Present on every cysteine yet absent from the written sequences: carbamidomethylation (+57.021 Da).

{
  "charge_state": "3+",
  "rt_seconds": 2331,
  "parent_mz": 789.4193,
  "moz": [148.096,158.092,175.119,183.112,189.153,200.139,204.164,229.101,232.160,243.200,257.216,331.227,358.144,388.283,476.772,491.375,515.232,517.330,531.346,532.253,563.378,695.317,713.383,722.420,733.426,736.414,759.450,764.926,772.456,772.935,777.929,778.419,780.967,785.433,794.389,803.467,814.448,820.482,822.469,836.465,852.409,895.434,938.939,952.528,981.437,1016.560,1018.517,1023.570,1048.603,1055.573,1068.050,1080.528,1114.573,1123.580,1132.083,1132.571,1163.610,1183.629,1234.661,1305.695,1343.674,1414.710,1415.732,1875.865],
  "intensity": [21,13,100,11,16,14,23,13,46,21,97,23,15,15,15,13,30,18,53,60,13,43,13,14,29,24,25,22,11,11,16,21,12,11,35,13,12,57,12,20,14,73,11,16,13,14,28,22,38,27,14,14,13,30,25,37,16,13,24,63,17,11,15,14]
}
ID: (me2+4)-AQVK(me2+4)ETCAACQK(me2+4)TVYPMER, 90%
Mods: a deuterated dimethyl label on the N-terminus, a deuterated dimethyl label on K4 and a deuterated dimethyl label on K12 | Monoisotopic mass: 2365.2346 Da | Mass error: +0.6 ppm | Intensity explained: 52% | Backbone bonds with an ion: 12 of 18 | Taxon: Mus musculus | Neutral mass: 2365.236 Da | Stretches of unproven order: E5-A8, C10-Q11, P16-E18
Matched peaks: y1 175.119; y4 532.253; y5 695.317; y6 794.389; y7 895.434; y8 1055.573; y10 1343.674; y11 1414.710; y15 1875.865; y16++ 1018.517; y17++ 1068.050; y18++ 1132.083; b2 232.160; b3 331.227; b4 491.375; b8 952.528; b8++ 476.772; b9 1023.570; b12++ 736.414; b14++ 836.465; y1-NH3 158.092; y4-NH3 515.232; y18-NH3++ 1123.580; b13-H2O++ 777.929; b13-NH3++ 778.419; a2 204.164; precursor++ 1183.629; int. PM 229.101; int. PME 358.144; int. QVK(me2+4) 388.283; int. QVK(me2+4)E 517.330

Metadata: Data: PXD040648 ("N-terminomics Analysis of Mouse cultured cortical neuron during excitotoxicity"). Sample organism: Mus musculus. The sample: strain: C57BL/6; material: primary cortical neurons (embryonic, 7 days in vitro); medium: neurobasal medium with B27; extract: N-terminal peptide enrichment (TAILS); fraction: fraction 2. Digested with trypsin. Acquired on LTQ Orbitrap with HCD.